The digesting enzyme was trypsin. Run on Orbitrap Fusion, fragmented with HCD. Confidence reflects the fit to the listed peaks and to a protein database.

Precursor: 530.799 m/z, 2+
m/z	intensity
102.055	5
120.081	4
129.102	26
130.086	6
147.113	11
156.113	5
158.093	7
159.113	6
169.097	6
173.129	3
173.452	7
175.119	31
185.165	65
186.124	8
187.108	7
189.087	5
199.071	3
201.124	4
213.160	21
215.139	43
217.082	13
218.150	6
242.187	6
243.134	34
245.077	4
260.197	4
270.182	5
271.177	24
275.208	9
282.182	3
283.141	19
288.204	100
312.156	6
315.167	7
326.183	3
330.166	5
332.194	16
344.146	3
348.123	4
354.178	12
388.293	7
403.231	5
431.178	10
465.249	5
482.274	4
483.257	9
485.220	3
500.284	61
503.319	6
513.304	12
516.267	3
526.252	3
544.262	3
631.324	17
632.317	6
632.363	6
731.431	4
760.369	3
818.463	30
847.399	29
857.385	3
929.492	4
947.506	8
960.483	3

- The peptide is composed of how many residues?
  A total of 9 residues.

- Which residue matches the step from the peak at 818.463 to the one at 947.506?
  Difference 129.043, in line with glutamate (E) (residue mass 129.043).

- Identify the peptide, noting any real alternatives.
  * LESVEDLKK [very high]

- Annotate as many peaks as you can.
  102.055 [immonium E], 129.102 [y1-H2O], 130.086 [y1-NH3], 147.113 [y1], 215.139 [a2], 243.134 [b2], 275.208 [y2], 312.156 [b3-H2O], 330.166 [b3], 344.146 [int(VED)], 388.293 [y3], 431.178 [int(SVED)], 465.249 [y8-H2O(2+)], 503.319 [y4], 632.363 [y5], 731.431 [y6], 818.463 [y7], 929.492 [y8-H2O], 947.506 [y8]
Likely also present: VLSEMPANAK (2+, m/z 530.28): 213.160 [b2], 218.150 [y2], 332.194 [y3], 403.231 [y4], 500.284 [y5], 631.324 [y6], 760.369 [y7], 847.399 [y8], 960.483 [y9]